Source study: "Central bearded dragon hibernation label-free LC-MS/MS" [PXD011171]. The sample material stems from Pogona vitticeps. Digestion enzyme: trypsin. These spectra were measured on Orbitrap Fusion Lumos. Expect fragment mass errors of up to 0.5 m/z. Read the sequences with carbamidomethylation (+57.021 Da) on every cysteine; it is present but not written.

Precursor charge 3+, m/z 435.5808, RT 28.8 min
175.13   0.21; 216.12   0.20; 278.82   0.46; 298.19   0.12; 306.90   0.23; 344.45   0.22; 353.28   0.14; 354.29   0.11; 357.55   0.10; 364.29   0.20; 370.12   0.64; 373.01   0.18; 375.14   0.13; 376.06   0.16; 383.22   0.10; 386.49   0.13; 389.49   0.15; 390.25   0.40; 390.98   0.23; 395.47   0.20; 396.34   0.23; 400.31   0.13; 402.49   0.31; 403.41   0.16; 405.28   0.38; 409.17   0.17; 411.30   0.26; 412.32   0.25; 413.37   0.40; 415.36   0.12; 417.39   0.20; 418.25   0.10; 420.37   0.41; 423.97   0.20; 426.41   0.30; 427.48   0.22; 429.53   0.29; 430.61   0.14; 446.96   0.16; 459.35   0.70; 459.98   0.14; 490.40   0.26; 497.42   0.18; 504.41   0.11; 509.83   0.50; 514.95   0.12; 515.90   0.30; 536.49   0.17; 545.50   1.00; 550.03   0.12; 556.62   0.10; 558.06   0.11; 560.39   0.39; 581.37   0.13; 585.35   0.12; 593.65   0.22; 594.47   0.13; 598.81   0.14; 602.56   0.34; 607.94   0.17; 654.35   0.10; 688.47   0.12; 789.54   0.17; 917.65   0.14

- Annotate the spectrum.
  175.13 (y1 +R), 390.25 (y3 +KS), 560.39 (y5 +GL), 688.47 (y6 +K), 789.54 (y7 +T), 395.47 (y7 2+), 917.65 (y9 +GA), 459.35 (y9 2+), 509.83 (y10 2+ +T), 545.50 (y11 2+ +A), 602.56 (y12 2+ +N), 216.12 (b2 +TN), 370.12 (b4-H2O)

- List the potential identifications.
  TNATGATKGLKSR
Estimated probability: 99%

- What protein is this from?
  Leucine zipper protein 1 (LUZP1, A0A6J0V8K9), residues 760 to 772.

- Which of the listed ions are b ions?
  b2.